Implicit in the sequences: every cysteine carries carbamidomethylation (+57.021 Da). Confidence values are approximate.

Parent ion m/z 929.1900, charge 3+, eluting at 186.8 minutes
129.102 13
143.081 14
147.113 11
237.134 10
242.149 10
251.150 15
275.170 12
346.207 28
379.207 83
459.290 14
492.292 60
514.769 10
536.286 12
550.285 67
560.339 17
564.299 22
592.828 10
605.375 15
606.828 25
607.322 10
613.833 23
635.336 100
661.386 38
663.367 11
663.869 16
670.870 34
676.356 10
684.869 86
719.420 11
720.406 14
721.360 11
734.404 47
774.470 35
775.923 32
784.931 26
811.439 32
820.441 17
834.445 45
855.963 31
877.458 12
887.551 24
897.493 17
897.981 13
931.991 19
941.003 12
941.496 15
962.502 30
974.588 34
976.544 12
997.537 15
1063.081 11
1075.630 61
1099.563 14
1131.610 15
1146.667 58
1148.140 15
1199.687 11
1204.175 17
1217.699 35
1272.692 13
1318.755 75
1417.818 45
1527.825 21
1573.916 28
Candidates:
1. [+43.0058]-VVHLLNDQHLGVVTAATSLITTLAQK (almost certain, 99%)
Mods: carbamylation on the N-terminus
Chemical formula: C123H209N35O38
Theoretical neutral mass: 2784.5498 Da
Precursor mass error: -0.6 ppm
Bond coverage: 25 of 25
Protein: AP-2 complex subunit alpha-2 (AP2A2, O94973)
Protein positions: 192-217
Protein's organism: Homo sapiens
Observed mass: 2784.548 Da
Order not shown by the fragments: none
Marked peaks:
129.102 13 y1-H2O
143.081 14 b1
147.113 11 y1
237.134 10 int(VH)
242.149 10 b2
251.150 15 int(HL)
275.170 12 y2
346.207 28 y3
379.207 83 b3
459.290 14 y4
492.292 60 b4
514.769 10 unassigned
536.286 12 unassigned
550.285 67 b9++
560.339 17 y5
564.299 22 unassigned
592.828 10 unassigned
605.375 15 b5
606.828 25 b10++
607.322 10 unassigned
613.833 23 unassigned
635.336 100 b11++
661.386 38 y6
663.367 11 unassigned
663.869 16 unassigned
670.870 34 unassigned
676.356 10 b12-NH3++
684.869 86 b12++
719.420 11 b6
720.406 14 unassigned
721.360 11 unassigned
734.404 47 b13++
774.470 35 y7
775.923 32 b14-H2O++
784.931 26 b14++
811.439 32 b15-H2O++
820.441 17 b15++
834.445 45 b7
855.963 31 b16++
877.458 12 unassigned
887.551 24 y8
897.493 17 b17-H2O++
897.981 13 b17-NH3++
931.991 19 unassigned
941.003 12 b18-H2O++
941.496 15 b18-NH3++
962.502 30 b8
974.588 34 y9
976.544 12 unassigned
997.537 15 b19-H2O++
1063.081 11 b20++
1075.630 61 y10
1099.563 14 b9
1131.610 15 unassigned
1146.667 58 y11
1148.140 15 unassigned
1199.687 11 y12-H2O
1204.175 17 y23++
1217.699 35 y12
1272.692 13 y24++
1318.755 75 y13
1417.818 45 y14
1527.825 21 unassigned
1573.916 28 y16

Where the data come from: Species: Homo sapiens. Sample details: run type: fraction series; strain: HEK293; material: cells; dose: 1 mg peptide; fraction: 04. For digestion, trypsin was used. Peptide fragmentation: HCD.